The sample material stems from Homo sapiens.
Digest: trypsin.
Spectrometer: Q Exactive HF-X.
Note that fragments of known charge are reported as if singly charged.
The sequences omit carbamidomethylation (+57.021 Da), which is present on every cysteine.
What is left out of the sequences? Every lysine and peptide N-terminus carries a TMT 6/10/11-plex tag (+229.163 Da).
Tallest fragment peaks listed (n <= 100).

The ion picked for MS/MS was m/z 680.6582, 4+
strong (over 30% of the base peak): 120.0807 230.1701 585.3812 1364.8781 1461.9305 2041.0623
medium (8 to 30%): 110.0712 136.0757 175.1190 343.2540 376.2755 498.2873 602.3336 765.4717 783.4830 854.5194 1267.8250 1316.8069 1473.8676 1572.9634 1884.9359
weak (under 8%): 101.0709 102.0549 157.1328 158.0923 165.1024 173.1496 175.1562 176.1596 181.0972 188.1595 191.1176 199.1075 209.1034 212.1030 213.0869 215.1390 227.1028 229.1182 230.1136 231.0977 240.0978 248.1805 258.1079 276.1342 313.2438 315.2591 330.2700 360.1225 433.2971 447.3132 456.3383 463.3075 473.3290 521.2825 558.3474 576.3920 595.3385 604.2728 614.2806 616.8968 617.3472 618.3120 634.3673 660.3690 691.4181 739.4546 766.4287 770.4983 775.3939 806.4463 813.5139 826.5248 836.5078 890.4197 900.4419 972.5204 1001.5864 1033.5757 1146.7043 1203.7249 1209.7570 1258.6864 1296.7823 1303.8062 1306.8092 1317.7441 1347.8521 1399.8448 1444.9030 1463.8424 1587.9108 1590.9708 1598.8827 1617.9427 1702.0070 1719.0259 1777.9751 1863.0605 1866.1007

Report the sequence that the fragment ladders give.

The neutral mass calculated from the precursor m/z 680.6582 and charge 4+ is 2718.604 Da.

y ladder (C-terminus first), start = water + proton (19.018):
y1 376.2755: +357.2577 = K(+229.16)
y2 473.3290: +97.0535 = P
y ion 813.5139: +340.1849 = a stretch that the mass alone does not identify
y ion 1267.8250: +454.3111 = perhaps K(+229.16) + P (order unknown)
y ion 1364.8781: +97.0531 = P
y ion 1461.9305: +97.0524 = P
y ion 1590.9708: +129.0403 = E
y ion 1719.0259: +128.0551 = Q
y ion 1866.1007: +147.0748 = F
Beyond the last y ion, up to the whole peptide (MH+): 853.51 = a stretch that the mass alone does not identify

b series, N-terminal end first, starting from the mass of a proton (1.007):
b1 343.2540: +342.2467 = L/I with the terminal +229.16
b2 456.3383: +113.0843 = L/I
b3 585.3812: +129.0429 = E
b5 783.4830: +198.1018 = perhaps P + T (order unknown)
b6 854.5194: +71.0364 = A
b7 1001.5864: +147.0670 = F
b9 1258.6864: +257.1000 = perhaps A + W, or C(+57.02) + P, or E + Q (order unknown)

Reading, N- to C-terminus: LLE<198.1018>AFQEPP<454.3111><340.1849>PK (unresolved stretches are given as masses). Leu and Ile weigh the same, so both are written L.

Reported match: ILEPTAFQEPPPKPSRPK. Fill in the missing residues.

Gap 198.1018 -> PT (198.100)
Gap 454.3111 -> PK(tmt) (454.311)
Gap 340.1849 -> PSR (340.186)
Calculated mass 2718.604 Da; observed 2718.604 Da.

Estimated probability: 0.99
Explained peaks: y9 = 1461.93, y8 = 1364.88, cleaved tag = 230.17, imm F = 120.08, b3 = 585.38, b6 = 854.52, y7 = 1267.83, y1 = 376.28, b5-H2O = 765.47, b5 = 783.48, y10-H2O = 1572.96, b1 = 343.25, b6-H2O = 836.51, b2 = 456.34, imm Q = 101.07, y9-NH3 = 1444.90, internal PT-H2O = 181.10, y8-NH3 = 1347.85, y2 = 473.33, internal FQ = 276.13, b7 = 1001.59, imm E = 102.05, y5 = 813.51, y11-NH3 = 1702.01, internal QE = 258.11, y10 = 1590.97, a1 = 315.26, a6 = 826.52, internal PT = 199.11, y12 = 1866.10, internal EP = 227.10, internal QE-CO = 230.11, y11 = 1719.03, b9 = 1258.69, internal QE-H2O = 240.10